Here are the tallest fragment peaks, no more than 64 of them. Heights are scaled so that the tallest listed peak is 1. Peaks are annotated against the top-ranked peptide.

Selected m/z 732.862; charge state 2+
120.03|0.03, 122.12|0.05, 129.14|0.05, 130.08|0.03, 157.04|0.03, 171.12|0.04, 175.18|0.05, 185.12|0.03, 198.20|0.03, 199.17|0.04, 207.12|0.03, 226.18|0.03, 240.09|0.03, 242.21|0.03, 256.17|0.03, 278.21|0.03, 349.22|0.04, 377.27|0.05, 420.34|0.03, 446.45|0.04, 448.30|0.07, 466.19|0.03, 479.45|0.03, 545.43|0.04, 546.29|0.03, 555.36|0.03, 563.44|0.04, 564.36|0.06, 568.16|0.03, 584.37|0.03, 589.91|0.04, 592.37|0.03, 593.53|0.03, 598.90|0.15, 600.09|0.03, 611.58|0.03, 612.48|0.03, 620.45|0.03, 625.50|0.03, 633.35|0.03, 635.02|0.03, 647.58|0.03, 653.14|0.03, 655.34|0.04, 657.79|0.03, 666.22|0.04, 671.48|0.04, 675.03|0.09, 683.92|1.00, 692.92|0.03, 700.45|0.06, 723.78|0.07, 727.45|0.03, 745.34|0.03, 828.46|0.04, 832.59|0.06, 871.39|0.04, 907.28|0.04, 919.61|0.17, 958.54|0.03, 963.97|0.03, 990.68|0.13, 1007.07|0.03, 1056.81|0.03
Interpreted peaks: b2 at 171.12; y1 at 175.18; b3-H3PO4 at 240.09; b4-H3PO4 at 377.27; y4 at 446.45; b5-H3PO4 at 448.30; y5 at 545.43; b5 at 546.29; y12-H3PO4++ at 598.90; b6 at 633.35; parent-H3PO4++ at 683.92; y7-H2O at 727.45; y8 at 832.59; y9 at 919.61; y10 at 990.68
Proposed peptide: GIS(ph)HASSSIVSLAR 0.99
Mods: phosphorylation on S3
Calculated monoisotopic mass: 1463.7134 Da
Share of listed intensity explained: 52%
Bonds covered: 7 of 13
Protein's organism: Homo sapiens
Order not shown by the fragments: G1-I2, S3-H4, S7-I9, S11-A13

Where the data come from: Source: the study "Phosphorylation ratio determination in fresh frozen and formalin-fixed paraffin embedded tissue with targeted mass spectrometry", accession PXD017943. The material is from Homo sapiens. Conditions of this sample: material: formalin-fixed paraffin-embedded brain tissue; clinical group: glioblastoma multiforme. Data were collected on Orbitrap Fusion Lumos. Expect fragment mass errors of up to 0.5 m/z.